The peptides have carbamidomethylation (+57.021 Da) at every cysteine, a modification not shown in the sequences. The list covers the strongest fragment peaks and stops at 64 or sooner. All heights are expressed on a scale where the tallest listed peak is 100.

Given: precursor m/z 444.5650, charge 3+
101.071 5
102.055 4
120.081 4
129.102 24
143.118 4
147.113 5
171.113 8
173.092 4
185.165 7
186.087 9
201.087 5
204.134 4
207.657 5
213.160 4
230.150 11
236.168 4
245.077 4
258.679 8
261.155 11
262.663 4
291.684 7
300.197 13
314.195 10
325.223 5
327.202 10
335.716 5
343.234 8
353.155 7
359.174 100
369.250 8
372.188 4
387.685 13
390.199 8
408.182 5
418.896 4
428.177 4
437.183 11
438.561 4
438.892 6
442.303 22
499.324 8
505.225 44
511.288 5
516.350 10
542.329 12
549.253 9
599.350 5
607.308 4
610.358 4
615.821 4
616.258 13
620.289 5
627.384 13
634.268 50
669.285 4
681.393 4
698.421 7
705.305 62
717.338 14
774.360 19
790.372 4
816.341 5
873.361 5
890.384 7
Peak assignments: y(1) +K 147.113; y(2) +N 261.155; y(3) +E 390.199; y(4) +D 505.225; y(5) +E 634.268; y(6) +A 705.305; y(6)(2+) 353.155; y(8) +GQ 890.384; y(11)(2+) +KLV 615.821; b(2) +TK 230.150; b(3) +L 343.234; b(4) +V 442.303; b(5) +G 499.324; b(6) +Q 627.384; b(6)(2+) 314.195; b(7) +A 698.421; y(1)-H2O 129.102; y(3)-H2O 372.188; y(5)-H2O 616.258; y(7)-NH3 816.341; y(7)-H2O(2+) 408.182; y(8)-NH3 873.361; y(8)-NH3(2+) 437.183; y(11)-NH3(2+) 607.308; b(3)-H2O 325.223; b(6)-NH3 610.358; b(7)-NH3 681.393; precursor-H2O(3+) 438.561; precursor-NH3(3+) 438.892; internal AE-CO 173.092; internal LV-CO 185.165; internal GQ 186.087; internal AE 201.087; internal LV 213.160; internal ED 245.077; immonium Q 101.071; immonium E 102.055
Interpretation: TKLVGQAEDENK 99%
Monoisotopic mass: 1330.6729 Da
Precursor error: +0.2 ppm
Intensity explained: 59%
Cleavages seen: 11 of 11
Residues whose order the peaks leave open: none

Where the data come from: The sample: run type: standard. For these spectra the fragmentation method was HCD. These are synthetic peptides, not a digest.